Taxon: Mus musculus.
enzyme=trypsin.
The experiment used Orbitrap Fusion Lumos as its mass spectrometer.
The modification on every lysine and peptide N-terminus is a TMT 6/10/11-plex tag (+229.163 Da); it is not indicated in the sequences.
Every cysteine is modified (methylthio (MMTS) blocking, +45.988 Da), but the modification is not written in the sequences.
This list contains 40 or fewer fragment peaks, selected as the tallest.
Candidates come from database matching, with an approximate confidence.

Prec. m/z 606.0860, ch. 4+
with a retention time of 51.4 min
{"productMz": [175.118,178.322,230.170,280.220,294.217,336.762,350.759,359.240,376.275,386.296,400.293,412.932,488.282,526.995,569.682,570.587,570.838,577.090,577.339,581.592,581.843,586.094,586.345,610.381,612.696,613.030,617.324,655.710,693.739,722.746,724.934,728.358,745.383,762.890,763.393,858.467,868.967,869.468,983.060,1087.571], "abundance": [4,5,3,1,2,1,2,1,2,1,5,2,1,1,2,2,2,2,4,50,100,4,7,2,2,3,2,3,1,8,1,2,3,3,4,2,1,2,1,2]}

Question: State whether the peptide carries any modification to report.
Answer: Yes. What should be reported: phosphorylation on S5.

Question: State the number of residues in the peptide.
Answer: The peptide is 16 residues long.

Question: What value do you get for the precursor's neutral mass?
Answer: 2420.315 Da. Working: subtract the proton mass 1.00728 from the m/z, then multiply by 4.

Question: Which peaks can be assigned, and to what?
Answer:
y1 +R 175.118
y3 +LA 359.240
y4 +E 488.282
y5 +E 617.324
y6 +Q 745.383
y7 +L 858.467
y9 +QT 1087.571
b1^2+ +K 294.217
b2^2+ +L 350.759
b3^2+ +V 400.293
y6-NH3 728.358
y13-H3PO4^2+ 762.890
y15-H3PO4^2+ 868.967
b13-H3PO4^2+ 983.060
prec-H3PO4^4+ 581.592
whole tag 230.170
prec-H3PO4^4+ iso1 581.843
y13-H3PO4^2+ iso1 763.393
y15-H3PO4^2+ iso1 869.468

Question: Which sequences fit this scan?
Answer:
1) KLVPS[+79.9663]RDQTLQEELAR, good, 90%
2) KLVPSRDQT[+79.9663]LQEELAR, speculative, 10%
Positional isomers that this scan does not fully resolve.

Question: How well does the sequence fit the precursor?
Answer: Expected m/z 606.0871; deviation -1.9 ppm.

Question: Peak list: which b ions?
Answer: b1, b2 and b3.

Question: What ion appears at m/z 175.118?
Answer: The identity of the m/z 175.118 peak is y1: the last residue (R), charge 1+.

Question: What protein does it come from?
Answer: Alpha-actinin-3 (Actn3, O88990), residues 622 to 637.